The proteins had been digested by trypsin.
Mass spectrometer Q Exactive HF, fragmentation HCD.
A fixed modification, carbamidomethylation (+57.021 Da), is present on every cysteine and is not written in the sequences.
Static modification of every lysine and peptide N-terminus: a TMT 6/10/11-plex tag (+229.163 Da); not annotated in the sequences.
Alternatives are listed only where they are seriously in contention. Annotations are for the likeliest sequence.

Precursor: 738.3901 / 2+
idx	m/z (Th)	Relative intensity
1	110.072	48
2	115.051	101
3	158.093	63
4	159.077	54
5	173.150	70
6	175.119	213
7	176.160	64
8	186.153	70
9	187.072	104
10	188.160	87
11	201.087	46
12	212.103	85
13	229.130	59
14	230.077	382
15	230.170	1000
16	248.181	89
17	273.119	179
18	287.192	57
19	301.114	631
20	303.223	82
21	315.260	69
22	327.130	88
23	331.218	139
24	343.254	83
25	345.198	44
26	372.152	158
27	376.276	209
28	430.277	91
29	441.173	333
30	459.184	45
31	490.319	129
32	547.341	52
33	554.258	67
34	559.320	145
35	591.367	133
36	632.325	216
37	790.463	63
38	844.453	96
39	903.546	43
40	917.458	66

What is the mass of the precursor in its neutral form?
1474.766 Da, found by subtracting 1.00728 from the m/z and multiplying the difference by 2.

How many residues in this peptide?
A total of 11 residues.

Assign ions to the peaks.
158.093	y1-NH3
175.119	y1
229.130	y2-NH3
230.170	whole tag
303.223	a1
331.218	b1
430.277	y4
559.320	y5
632.325	b3
844.453	y8
917.458	b6

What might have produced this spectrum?
- TWDIGDEAIAR (99%)